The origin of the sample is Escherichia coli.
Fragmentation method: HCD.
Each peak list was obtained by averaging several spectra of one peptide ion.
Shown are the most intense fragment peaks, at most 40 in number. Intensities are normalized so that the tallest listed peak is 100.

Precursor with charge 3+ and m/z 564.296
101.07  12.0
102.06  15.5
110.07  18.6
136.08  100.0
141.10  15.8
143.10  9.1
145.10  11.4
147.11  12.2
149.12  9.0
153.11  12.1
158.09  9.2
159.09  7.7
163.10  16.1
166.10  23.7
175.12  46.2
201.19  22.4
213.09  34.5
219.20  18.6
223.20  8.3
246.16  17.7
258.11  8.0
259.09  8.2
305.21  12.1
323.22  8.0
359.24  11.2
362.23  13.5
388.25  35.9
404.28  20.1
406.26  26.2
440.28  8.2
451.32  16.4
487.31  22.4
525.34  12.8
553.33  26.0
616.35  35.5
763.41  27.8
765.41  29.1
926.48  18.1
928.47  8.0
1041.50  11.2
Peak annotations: 101.07 is Imm-Q; 102.06 is Imm-E; 136.08 is Imm-Y; 158.09 is y1-NH3; 175.12 is y1; 213.09 is PD internal; 246.16 is y2; 258.11 is EQ internal; 305.21 is whole tag; 359.24 is y3; 406.26 is b1; 487.31 is y4; 525.34 is a2; 553.33 is b2; 616.35 is y5; 763.41 is y6; 765.41 is b4; 926.48 is y7; 928.47 is b5; 1041.50 is y8
Putative IDs:
1. (+304.21)-TFPDYFEQLAR (prob. 99%)
Formula: C72[13C]7H115N18[15N]O22; Explained intensity: 62%; From protein: 3-phosphoshikimate 1-carboxyvinyltransferase (aroA, P0A6D3); Taxon: Escherichia coli